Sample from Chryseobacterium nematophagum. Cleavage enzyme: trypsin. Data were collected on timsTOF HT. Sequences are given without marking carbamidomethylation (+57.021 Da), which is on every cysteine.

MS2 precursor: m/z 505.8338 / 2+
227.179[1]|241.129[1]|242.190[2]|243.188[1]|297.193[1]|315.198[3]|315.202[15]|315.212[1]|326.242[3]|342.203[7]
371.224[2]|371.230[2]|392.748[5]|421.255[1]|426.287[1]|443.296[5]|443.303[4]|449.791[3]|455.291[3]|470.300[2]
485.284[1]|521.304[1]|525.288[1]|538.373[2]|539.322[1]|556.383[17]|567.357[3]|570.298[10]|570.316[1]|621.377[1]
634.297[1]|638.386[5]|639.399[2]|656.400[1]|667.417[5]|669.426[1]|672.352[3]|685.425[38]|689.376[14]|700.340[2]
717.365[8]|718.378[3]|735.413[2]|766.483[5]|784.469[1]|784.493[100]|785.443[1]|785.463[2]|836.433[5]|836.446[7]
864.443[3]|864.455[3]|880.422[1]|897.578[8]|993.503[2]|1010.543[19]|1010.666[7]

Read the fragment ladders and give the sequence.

The precursor, m/z 505.8338 with charge state 2+, has neutral mass 1009.653 Da.

y series, read from the C-terminus, starting from water plus a proton (19.018):
y? 315.202: +296.184 = an unread stretch
y? 443.296: +128.094 = K
y? 556.383: +113.087 = L/I
y? 685.425: +129.042 = E
y? 784.493: +99.068 = V
y? 897.578: +113.085 = L/I
Remaining mass between the last y ion and MH+: 113.08 = L/I

Take a proton (1.007) as the start and read the b series from the N-terminus:
b2 227.179: +226.172 = perhaps L/I + L/I
b3 326.242: +99.063 = V
b4 455.291: +129.049 = E

These singly charged ions give only part of the sequence: LLVELK<296.184>. Mass does not tell L from I, so L stands for either.

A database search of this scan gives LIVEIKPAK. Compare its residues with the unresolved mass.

296.184: PAK, 296.185 by calculation
The whole peptide comes to 1009.654 Da, against 1009.653 measured.

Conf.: high
Assignments: 784.493: y7+, 685.425: y6+, 556.383: y5+, 315.202: y3+, 897.578: y8+, 1010.666: precursor+, 342.203: internal IVE, 392.748: y7++, 667.417: y6-H2O+, 766.483: y7-H2O+, 443.296: y4+, 455.291: b4+, 326.242: b3+, 470.300: internal VEIK, 371.230: internal EIK, 227.179: b2+, 297.193: y3-H2O+